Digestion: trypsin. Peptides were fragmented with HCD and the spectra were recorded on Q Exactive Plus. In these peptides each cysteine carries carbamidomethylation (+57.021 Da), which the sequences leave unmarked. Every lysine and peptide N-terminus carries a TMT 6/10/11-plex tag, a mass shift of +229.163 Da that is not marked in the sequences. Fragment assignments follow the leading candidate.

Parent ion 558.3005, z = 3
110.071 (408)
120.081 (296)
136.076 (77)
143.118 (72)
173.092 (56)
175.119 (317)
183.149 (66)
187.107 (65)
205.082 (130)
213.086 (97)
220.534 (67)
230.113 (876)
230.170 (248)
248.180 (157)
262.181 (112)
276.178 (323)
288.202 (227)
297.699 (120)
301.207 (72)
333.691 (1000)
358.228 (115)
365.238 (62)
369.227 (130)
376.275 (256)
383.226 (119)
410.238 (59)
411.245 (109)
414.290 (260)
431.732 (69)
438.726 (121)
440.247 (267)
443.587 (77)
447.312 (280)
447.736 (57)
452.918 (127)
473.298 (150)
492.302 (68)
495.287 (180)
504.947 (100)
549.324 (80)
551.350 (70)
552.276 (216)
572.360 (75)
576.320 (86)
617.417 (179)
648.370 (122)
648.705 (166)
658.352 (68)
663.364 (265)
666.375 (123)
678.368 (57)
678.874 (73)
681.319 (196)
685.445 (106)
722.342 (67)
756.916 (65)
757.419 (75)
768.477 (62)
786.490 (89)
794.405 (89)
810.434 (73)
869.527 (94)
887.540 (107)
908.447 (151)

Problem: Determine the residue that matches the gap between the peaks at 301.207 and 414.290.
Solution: Here the gap is 113.083, a match for leucine or isoleucine (L/I) with its residue mass of 113.084.

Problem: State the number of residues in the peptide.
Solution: 12 residues.

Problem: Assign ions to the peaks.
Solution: 175.119 = y1+; 552.276 = y4+; 681.319 = y5+; 794.405 = y6+; 908.447 = y7+; 301.207 = b1+; 414.290 = b2+; 551.350 = b3+; 276.178 = b3++; 666.375 = b4+; 333.691 = b4++; 383.226 = b5++; 440.247 = b6++; 648.370 = b4-H2O+; 431.732 = b6-NH3++; 110.071 = immonium H; 120.081 = immonium F; 230.170 = tag ion

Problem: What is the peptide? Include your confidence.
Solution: ALHDVNLEFTER, probability 0.99

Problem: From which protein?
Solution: Phosphate ABC transporter ATP-binding protein (DQK91_12505, A0A6P1ZG51), residues 20 to 31; number of other genes with the same peptide: 1.

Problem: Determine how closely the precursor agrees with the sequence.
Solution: The theoretical m/z is 558.3001, which gives an error of +0.8 ppm.

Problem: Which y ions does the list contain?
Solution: y1, y4, y5, y6 and y7.

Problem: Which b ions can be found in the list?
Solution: b1, b2, b3, b4, b5 and b6.